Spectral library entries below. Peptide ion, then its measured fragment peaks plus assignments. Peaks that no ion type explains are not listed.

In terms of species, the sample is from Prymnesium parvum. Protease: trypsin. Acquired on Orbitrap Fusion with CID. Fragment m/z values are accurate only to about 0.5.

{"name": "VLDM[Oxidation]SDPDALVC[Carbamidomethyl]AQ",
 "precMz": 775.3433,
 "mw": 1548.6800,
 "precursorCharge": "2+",
 "mz": [1172.58, 873.50, 1073.53, 1173.52, 378.13, 477.23, 677.38, 590.21, 766.34, 960.47, 1074.49, 1403.56, 1404.61, 678.38, 874.43, 961.46, 661.57, 379.24, 756.23, 889.27, 659.47],
 "intensity": [100, 72, 70, 63, 60, 56, 44, 37, 35, 25, 23, 21, 19, 16, 14, 12, 10, 9, 8, 7, 7],
 "ion": ["b11", "y8", "b10", "b11 13C", "y3", "y4", "b6", "y5", "precursor-H2O^2", "b9", "b10 13C", "b13", "b13 13C", "b6 13C", "y8 13C", "b9 13C", "y6", "y3 13C", "b7-H2O", "b8", "b6-H2O"]}
Posterior probability: 0.99

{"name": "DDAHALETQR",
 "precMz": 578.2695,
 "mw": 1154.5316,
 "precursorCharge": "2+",
 "mz": [569.33, 717.42, 646.35, 463.22, 533.26, 427.65, 718.30, 404.19, 623.29, 439.30, 520.76, 411.14, 174.99, 534.26, 647.44, 303.29, 284.22],
 "intensity": [100, 100, 67, 51, 48, 40, 31, 30, 27, 26, 25, 19, 14, 10, 8, 7, 6],
 "ion": ["precursor-H2O^2", "y6", "y5", "y8^2", "y4", "y7^2 or b8^2", "y6 13C", "y3", "b6", "b4", "y9^2", "a4", "y1", "y4 13C", "y5 13C", "y2", "b3-H2O"]}
Posterior probability: 0.99

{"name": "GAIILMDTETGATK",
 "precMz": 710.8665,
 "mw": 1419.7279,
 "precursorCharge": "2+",
 "mz": [953.45, 701.88, 468.32, 822.35, 355.22, 1066.54, 599.42, 954.41, 376.21, 242.19, 477.36, 1067.47, 1045.52, 440.29, 944.56, 606.23, 815.39, 327.18, 823.22, 1179.63, 469.35, 248.22, 319.18, 230.09, 689.50],
 "intensity": [100, 94, 68, 55, 53, 52, 40, 30, 30, 25, 24, 23, 22, 20, 17, 17, 16, 14, 13, 13, 12, 12, 11, 9, 9],
 "ion": ["y9", "precursor-H2O^2", "b5", "y8", "b4", "y10", "b6", "y9 13C", "y4", "b3", "y5 or y9^2", "y10 13C", "b10", "a5", "b9", "y6", "b8", "a4", "y8 13C", "y11", "b5 13C", "y2", "y3", "y2-H2O", "y7-H2O"]}
Posterior probability: 0.99

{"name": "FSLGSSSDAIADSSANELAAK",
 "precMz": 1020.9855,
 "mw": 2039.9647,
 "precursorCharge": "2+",
 "mz": [1076.59, 1005.53, 890.49, 1077.57, 947.44, 1260.64, 965.52, 1189.56, 803.62, 1006.52, 1549.81, 1151.39, 1462.63, 834.41, 1375.59, 891.50, 1752.89, 903.96, 645.29, 852.37, 716.52, 402.24, 966.64, 1036.48, 1133.60, 1376.54, 1238.54, 1639.64, 289.17, 1693.75, 1378.75, 1058.42, 1694.79],
 "intensity": [100, 45, 26, 24, 20, 17, 16, 15, 15, 15, 11, 9, 9, 9, 7, 7, 7, 7, 7, 6, 6, 6, 5, 4, 4, 4, 4, 3, 3, 3, 3, 3, 3],
 "ion": ["y11", "y10", "y9", "y11 13C", "b10-H2O or y20^2", "y13", "b10", "y12", "y8", "y10 13C", "y16", "b12", "y15", "b9-H2O", "y14", "y9 13C", "b18", "y19^2", "y6", "b9", "y7", "y4", "b10 13C", "b11", "b12-H2O", "y14 13C", "b13", "b17", "y3", "y18", "b15-H2O", "y11-H2O", "y18 13C"]}
Posterior probability: 0.99